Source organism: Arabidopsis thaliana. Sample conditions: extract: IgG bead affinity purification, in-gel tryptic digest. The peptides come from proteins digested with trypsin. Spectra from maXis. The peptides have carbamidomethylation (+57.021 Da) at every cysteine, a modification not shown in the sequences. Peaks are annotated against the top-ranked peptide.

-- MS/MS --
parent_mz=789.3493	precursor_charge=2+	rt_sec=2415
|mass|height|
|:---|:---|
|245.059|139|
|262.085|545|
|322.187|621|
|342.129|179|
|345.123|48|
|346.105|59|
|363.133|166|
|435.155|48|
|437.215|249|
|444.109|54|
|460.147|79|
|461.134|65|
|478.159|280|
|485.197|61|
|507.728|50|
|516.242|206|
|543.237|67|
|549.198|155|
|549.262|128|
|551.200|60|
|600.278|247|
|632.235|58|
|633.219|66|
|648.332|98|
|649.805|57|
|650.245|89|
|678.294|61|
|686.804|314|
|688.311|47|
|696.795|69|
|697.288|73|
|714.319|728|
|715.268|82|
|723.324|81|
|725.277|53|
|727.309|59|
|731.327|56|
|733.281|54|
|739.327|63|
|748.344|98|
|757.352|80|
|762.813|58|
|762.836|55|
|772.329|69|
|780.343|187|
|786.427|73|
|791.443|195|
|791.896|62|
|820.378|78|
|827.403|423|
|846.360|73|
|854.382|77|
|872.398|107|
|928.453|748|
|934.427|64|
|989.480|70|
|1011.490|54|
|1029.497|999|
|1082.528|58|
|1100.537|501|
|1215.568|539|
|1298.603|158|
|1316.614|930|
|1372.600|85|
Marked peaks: {"322.19": "y2 +FR", "437.22": "y3 +D", "600.28": "y4 +Y", "714.32": "y5 +N", "827.40": "y6 +L", "928.45": "y7 +T", "1029.50": "y8 +T", "1100.54": "y9 +A", "1215.57": "y10 +D", "1316.61": "y11 +T", "262.09": "b2 +NM[+15.9949]", "363.13": "b3 +T", "478.16": "b4 +D", "549.20": "b5 +A", "650.25": "b6 +T", "697.29": "y5-NH3", "1011.49": "y8-H2O", "1082.53": "y9-H2O", "1298.60": "y11-H2O", "649.81": "y11-H2O 2+", "723.32": "y12-H2O 2+", "245.06": "b2-NH3", "345.12": "b3-H2O", "346.11": "b3-NH3", "460.15": "b4-H2O", "461.13": "b4-NH3", "485.20": "b5-CH4SO", "632.24": "b6-H2O", "633.22": "b6-NH3", "733.28": "b7-H2O", "846.36": "b8-H2O", "757.35": "p-CH4SO 2+", "780.34": "p-H2O 2+", "435.16": "internal M[+15.9949]TDA"}
Top candidate: NM[+15.9949]TDATTLNYDFR, 99%
PTMs: oxidation on M2
Intensity explained: 76%
Precursor neutral mass: 1576.684 Da
Residues the ladder does not order: N1-M2, F12-R13